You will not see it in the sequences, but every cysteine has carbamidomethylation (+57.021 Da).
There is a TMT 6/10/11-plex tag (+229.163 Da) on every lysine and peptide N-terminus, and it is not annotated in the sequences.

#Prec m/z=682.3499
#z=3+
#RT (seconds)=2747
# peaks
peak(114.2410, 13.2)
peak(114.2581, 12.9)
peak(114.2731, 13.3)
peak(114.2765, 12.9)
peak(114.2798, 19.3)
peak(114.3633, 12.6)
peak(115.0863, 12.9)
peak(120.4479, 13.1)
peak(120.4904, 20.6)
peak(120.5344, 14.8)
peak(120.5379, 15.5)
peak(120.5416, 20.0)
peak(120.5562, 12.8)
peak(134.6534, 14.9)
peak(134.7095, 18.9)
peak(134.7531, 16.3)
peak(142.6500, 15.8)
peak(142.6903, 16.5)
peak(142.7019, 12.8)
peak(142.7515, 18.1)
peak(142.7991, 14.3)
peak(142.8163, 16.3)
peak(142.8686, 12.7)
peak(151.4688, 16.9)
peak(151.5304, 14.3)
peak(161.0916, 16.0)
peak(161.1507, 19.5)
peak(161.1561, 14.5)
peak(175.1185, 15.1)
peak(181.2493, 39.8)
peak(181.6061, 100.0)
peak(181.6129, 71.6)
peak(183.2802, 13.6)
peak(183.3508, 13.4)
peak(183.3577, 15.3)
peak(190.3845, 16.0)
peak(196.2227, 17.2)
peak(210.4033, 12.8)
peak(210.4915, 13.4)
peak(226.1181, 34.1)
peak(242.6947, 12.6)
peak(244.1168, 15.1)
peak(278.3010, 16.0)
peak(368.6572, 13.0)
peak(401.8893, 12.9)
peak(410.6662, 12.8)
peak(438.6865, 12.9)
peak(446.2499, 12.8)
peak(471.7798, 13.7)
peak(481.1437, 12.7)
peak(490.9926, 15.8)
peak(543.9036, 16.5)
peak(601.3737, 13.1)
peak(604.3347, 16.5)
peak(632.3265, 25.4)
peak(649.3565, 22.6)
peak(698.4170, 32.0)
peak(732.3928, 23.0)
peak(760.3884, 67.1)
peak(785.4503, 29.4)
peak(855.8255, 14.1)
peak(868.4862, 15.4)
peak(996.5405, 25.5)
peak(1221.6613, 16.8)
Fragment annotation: 175.1185 = y1 +R, 601.3737 = y5, 698.4170 = y6 +P, 785.4503 = y7 +S, 446.2499 = b2 +ES, 632.3265 = b3 +W, 760.3884 = b4 +Q, 868.4862 = y8-64, 1221.6613 = y11-64, 604.3347 = a3, 732.3928 = a4
Matches: {"ESWQPQQM[Oxidation]SPLALER": "98%"}
Modified residues: oxidation on M8; Elemental formula: C86[13C]4H142N23[15N]O28S; Calculated mass: 2044.0251 Da; Precursor mass error: +1.4 ppm; Matched intensity: 21%

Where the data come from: Sample species: Escherichia coli. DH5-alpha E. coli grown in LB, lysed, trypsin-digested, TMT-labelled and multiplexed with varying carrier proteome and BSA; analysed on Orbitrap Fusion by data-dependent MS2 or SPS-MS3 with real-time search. Sample details: strain: DH5-alpha; material: cell lysate digest; medium: LB broth. Digest: trypsin. Fragmentation: HCD; instrument: Orbitrap Fusion.